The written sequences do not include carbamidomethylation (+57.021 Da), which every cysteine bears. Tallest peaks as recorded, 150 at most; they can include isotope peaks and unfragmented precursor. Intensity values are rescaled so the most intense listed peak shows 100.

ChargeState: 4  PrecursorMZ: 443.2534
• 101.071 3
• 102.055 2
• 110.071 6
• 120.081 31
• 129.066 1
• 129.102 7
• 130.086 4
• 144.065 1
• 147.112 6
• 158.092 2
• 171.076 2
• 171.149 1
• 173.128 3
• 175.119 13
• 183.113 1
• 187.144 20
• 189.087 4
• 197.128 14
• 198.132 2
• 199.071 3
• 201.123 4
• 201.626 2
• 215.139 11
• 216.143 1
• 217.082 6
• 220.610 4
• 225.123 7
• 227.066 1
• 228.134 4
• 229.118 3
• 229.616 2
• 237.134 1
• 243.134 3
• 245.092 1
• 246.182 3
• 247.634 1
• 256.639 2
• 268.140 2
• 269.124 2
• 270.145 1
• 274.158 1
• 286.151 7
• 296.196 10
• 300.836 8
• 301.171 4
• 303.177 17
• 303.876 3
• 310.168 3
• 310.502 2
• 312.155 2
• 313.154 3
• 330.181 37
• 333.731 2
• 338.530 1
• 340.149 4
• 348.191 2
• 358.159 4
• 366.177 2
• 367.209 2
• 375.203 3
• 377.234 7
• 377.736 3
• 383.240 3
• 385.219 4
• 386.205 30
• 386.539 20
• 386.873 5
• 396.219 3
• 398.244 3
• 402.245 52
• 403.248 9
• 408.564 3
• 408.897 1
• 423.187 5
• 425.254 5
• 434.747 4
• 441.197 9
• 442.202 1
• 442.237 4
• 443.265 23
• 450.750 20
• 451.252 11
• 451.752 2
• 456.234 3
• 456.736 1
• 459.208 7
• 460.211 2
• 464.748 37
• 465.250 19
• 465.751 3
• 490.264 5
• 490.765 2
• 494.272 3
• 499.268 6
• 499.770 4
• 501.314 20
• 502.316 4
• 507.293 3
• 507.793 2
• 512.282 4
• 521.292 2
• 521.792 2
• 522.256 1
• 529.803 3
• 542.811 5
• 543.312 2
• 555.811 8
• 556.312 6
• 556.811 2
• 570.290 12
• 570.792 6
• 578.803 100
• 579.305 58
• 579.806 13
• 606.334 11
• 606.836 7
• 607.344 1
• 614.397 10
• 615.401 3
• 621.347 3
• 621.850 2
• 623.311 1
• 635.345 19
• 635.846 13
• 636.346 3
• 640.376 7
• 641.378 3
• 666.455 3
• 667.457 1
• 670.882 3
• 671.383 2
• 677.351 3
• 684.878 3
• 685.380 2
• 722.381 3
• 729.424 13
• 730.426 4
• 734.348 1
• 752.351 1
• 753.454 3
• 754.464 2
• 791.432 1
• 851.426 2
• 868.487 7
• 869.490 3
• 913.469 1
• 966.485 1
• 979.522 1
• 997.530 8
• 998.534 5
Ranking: {"SRFRFPHIDLVVQR": "99%"}
Chemical formula: C81H128N26O19 | Precursor mass error: -0.2 ppm | Explained intensity: 57% | Bond coverage: 9 of 13 | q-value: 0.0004 | Species: Homo sapiens | Observed mass: 1768.984 Da
Fragment annotation:
mz,ion
175.119,y(1)
303.177,y(2)
402.245,y(3)
501.314,y(4)
614.397,y(5)
729.424,y(6)
408.564,y(10)+++
274.158,b(4)++
791.432,b(6)
396.219,b(6)++
464.748,b(7)++
310.168,b(7)+++
521.292,b(8)++
578.803,b(9)++
386.205,b(9)+++
635.345,b(10)++
684.878,b(11)++
158.092,y(1)-NH3
286.151,y(2)-NH3
385.219,y(3)-NH3
529.803,y(9)-H2O++
677.351,b(5)-NH3
456.234,b(7)-NH3++
512.282,b(8)-H2O++
570.290,b(9)-NH3++
201.123,int(ID-CO)
228.134,int(VQ)
229.118,int(ID)
366.177,int(HID)
607.344,int(RFRF)
101.071,imm(Q)
110.071,imm(H)
120.081,imm(F)
310.502,b(7)+++ iso1
386.539,b(9)+++ iso1
386.873,b(9)+++ iso2
403.248,y(3) iso1
408.897,y(10)+++ iso1
456.736,b(7)-NH3++ iso1
465.250,b(7)++ iso1
465.751,b(7)++ iso2
502.316,y(4) iso1
521.792,b(8)++ iso1
570.792,b(9)-NH3++ iso1
579.305,b(9)++ iso1
579.806,b(9)++ iso2
615.401,y(5) iso1
635.846,b(10)++ iso1
636.346,b(10)++ iso2
685.380,b(11)++ iso1
730.426,y(6) iso1

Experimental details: Organism: Homo sapiens. The sample: material: right atrium biopsy; clinical group: mitral valve regurgitation; fraction: 6. enzyme=trypsin. Instrument: Q Exactive; fragmentation: HCD.